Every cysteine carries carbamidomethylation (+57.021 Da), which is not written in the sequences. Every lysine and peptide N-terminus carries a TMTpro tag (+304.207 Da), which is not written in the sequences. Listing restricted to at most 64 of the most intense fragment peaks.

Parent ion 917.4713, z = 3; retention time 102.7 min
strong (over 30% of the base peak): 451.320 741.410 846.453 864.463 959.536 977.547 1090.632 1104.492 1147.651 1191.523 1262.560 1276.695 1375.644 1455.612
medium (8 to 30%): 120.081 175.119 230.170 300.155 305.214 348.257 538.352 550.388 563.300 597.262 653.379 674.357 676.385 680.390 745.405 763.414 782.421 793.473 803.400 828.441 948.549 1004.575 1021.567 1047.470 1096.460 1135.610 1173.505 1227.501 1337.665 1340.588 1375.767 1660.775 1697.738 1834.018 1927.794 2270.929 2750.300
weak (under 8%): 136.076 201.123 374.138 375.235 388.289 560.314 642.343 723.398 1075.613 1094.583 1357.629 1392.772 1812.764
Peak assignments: 175.119 -> y1, 375.235 -> y3, 560.314 -> y5, 674.357 -> y6, 803.400 -> y7, 1047.470 -> y9, 1104.492 -> y10, 1191.523 -> y11, 1262.560 -> y12, 1375.644 -> y13, 1660.775 -> y16, 563.300 -> b2, 676.385 -> b3, 763.414 -> b4, 864.463 -> b5, 977.547 -> b6, 1090.632 -> b7, 1147.651 -> b8, 1276.695 -> b9, 1375.767 -> b10, 1173.505 -> y11-H2O, 1357.629 -> y13-H2O, 745.405 -> b4-H2O, 846.453 -> b5-H2O, 959.536 -> b6-H2O, 201.123 -> internal-IS, 300.155 -> internal-IGE, 305.214 -> tag ion
Possible identities:
  EEISTLIGEVLASGEDENGQSLR - very high
Modifications: only the fixed ones
Intensity explained: 61%
Backbone bonds with an ion: 18 of 22
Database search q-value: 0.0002
Residues the ladder does not order: E1-E2, E15-D16, G19-Q20, S21-L22

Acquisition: Sample species: Rattus norvegicus. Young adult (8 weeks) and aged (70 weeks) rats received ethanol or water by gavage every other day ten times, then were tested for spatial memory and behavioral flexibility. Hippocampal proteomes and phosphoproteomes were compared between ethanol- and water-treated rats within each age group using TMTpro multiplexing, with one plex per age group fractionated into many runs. Peptides were produced with trypsin as the protease. The data come from Q Exactive HF.